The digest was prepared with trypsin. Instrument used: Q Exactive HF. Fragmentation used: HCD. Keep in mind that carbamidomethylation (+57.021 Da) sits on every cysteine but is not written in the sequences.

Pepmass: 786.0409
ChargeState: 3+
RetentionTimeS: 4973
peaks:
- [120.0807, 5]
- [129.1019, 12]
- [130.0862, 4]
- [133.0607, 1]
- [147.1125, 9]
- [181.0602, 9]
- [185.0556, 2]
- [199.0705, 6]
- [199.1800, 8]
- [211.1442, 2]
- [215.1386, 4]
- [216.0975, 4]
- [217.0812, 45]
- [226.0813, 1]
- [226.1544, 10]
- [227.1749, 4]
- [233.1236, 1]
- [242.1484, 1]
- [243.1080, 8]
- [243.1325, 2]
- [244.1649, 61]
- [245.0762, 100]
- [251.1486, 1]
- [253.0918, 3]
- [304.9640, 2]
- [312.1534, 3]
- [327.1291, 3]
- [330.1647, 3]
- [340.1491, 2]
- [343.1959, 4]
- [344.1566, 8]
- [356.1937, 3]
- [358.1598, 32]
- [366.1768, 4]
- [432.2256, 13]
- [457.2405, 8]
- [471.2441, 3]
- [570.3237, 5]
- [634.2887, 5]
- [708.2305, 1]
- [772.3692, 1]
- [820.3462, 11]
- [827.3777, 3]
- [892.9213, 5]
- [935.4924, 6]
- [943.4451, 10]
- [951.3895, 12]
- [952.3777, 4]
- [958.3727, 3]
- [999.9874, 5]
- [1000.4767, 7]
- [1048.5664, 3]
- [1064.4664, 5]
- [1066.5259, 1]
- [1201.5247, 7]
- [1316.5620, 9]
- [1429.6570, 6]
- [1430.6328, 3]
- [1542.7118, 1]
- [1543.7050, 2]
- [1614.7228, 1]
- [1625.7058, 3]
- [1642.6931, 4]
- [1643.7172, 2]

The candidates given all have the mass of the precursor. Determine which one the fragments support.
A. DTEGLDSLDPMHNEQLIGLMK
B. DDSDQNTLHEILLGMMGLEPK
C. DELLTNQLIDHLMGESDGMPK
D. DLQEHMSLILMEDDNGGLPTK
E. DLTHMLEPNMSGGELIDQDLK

C, sequence DELLTNQLIDHLMGESDGMPK. Matches among the b and y ions: 2 for A, 2 for B, 17 for C, 2 for D and 3 for E.

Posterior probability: 0.99
Peak identities:
129.1019 → y1-18
130.0862 → y1-17
147.1125 → y1
199.1800 → internal LL-28
215.1386 → internal LT
216.0975 → internal TN
217.0812 → a2
226.1544 → y2-18
227.1749 → internal LL
242.1484 → internal QL
243.1080 → internal NQ
243.1325 → internal EL
244.1649 → y2
245.0762 → b2
251.1486 → internal HL
253.0918 → internal DH
330.1647 → a3
340.1491 → b3-18
344.1566 → internal TNQ
356.1937 → internal NQL
358.1598 → b3
366.1768 → internal IDH
432.2256 → y4
457.2405 → internal LTNQ
471.2441 → b4
634.2887 → y6
820.3462 → y8
827.3777 → y15-17^2+
892.9213 → y16^2+
943.4451 → y17^2+
951.3895 → y9
999.9874 → y18^2+
1064.4664 → y10
1201.5247 → y11
1316.5620 → y12
1429.6570 → y13
1542.7118 → y14
1543.7050 → y14 iso1